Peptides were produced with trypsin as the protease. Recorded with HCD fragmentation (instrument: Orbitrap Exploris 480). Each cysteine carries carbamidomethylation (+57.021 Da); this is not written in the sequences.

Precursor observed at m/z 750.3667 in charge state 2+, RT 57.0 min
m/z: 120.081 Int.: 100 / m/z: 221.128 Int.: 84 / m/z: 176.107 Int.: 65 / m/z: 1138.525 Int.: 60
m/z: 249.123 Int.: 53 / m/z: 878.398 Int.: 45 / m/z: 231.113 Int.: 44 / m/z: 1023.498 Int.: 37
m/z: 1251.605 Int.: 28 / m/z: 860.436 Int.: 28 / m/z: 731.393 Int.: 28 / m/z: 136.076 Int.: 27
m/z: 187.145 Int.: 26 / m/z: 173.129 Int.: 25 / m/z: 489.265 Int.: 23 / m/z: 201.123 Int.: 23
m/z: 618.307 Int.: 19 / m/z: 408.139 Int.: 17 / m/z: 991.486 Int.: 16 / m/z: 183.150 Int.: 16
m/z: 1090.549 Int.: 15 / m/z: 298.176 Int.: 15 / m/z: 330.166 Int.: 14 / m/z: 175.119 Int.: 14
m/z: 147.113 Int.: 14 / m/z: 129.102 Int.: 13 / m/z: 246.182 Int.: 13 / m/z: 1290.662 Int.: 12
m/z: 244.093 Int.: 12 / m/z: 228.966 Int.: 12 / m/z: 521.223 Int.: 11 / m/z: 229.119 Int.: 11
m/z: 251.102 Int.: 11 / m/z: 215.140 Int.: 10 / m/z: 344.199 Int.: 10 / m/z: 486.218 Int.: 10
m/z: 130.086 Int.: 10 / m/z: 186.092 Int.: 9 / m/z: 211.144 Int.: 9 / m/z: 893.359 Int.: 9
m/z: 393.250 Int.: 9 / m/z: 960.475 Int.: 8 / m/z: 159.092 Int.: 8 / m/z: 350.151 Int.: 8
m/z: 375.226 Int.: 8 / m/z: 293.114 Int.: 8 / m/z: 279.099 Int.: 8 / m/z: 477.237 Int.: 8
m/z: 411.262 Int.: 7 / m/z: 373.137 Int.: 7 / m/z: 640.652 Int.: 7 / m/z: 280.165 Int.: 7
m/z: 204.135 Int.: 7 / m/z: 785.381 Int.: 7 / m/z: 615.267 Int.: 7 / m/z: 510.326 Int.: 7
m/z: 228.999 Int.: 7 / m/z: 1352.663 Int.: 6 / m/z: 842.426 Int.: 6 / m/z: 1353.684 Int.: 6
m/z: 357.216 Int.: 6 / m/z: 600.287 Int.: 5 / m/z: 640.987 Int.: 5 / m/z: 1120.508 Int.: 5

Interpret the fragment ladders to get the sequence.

Precursor record: m/z 750.3667 | charge 2+ | neutral mass 1498.719 Da.

y series | from C-terminus | start H2O + H+ (19.018):
y1 147.113: +128.095 = K
y2 246.182: +99.069 = V
y3 375.226: +129.044 = E
y4 489.265: +114.039 = N
y5 618.307: +129.042 = E
y6 731.393: +113.086 = L/I
y7 860.436: +129.043 = E
y8 1023.498: +163.062 = Y
y9 1138.525: +115.027 = D
y10 1251.605: +113.080 = L/I
y11 1352.663: +101.058 = T
Gap from the last y ion to MH+: 147.06 = F

Take a proton (1.007) as the start and read the b series from the N-terminus:
b2 249.123: +248.116 = a gap, perhaps F + T
b4 477.237: +228.114 = a gap, perhaps D + L/I, or E + V

The matched peptide reads FTIDYELENEVK and has a calculated mass of 1498.719 Da. Telling L from I takes more than these masses.

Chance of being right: 99%
Explained peaks:
120.08	Imm-F
221.13	a2
1138.53	y9
249.12	b2
231.11	b2-H2O
1023.50	y8
1251.61	y10
860.44	y7
731.39	y6
136.08	Imm-Y
187.15	int TI-CO
489.27	y4
201.12	int ID-CO
618.31	y5
408.14	int DYE
330.17	int TID
147.11	y1
129.10	y1-H2O
246.18	y2
244.09	int EN
521.22	int IDYE
229.12	int ID
251.10	int DY-CO
215.14	int TI
344.20	b3-H2O
486.22	int ELEN
130.09	y1-NH3
375.23	y3
293.11	int YE
279.10	int DY
477.24	b4
373.14	int ENE
1352.66	y11
842.43	y7-H2O
357.22	y3-H2O
600.29	y5-H2O
1120.51	y9-H2O